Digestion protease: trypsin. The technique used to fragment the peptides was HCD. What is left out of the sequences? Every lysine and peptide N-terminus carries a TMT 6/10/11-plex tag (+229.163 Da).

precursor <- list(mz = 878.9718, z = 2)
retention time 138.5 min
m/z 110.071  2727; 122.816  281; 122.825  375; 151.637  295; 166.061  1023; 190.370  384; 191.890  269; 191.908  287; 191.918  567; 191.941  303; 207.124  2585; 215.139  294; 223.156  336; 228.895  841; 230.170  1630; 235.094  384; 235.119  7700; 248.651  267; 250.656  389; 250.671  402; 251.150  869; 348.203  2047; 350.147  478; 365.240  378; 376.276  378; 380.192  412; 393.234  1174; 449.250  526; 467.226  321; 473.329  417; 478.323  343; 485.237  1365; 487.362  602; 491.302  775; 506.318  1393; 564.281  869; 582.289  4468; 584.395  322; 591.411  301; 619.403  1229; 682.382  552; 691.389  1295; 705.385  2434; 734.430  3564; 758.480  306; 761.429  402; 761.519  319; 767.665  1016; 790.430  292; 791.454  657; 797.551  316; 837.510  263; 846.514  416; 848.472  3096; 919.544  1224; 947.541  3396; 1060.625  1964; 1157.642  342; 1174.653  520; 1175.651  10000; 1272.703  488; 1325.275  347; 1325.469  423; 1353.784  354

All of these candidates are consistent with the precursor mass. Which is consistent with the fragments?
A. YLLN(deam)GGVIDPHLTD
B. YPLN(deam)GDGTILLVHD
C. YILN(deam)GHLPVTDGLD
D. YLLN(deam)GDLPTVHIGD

A - YLLN(deam)GGVIDPHLTD. b and y ions that find a matching peak: 14 for A, 1 for B, 5 for C and 5 for D.

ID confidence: high
Ions assigned: {"immonium H": 110.071, "int PH-CO": 207.124, "int LT": 215.139, "int HL-CO": 223.156, "cleaved tag": 230.170, "y2": 235.094, "int PH": 235.119, "int HL": 251.150, "int PHL": 348.203, "int DPH": 350.147, "a1": 365.240, "b1": 393.234, "int PHLT": 449.250, "y4-H2O": 467.226, "a2": 478.323, "y4": 485.237, "b2": 506.318, "y5-H2O": 564.281, "y5": 582.289, "a3": 591.411, "b3": 619.403, "b11++": 705.385, "b4": 734.430, "b5": 791.454, "b6": 848.472, "a7": 919.544, "b7": 947.541, "b8": 1060.625, "b9-H2O": 1157.642, "b9": 1175.651, "b10": 1272.703}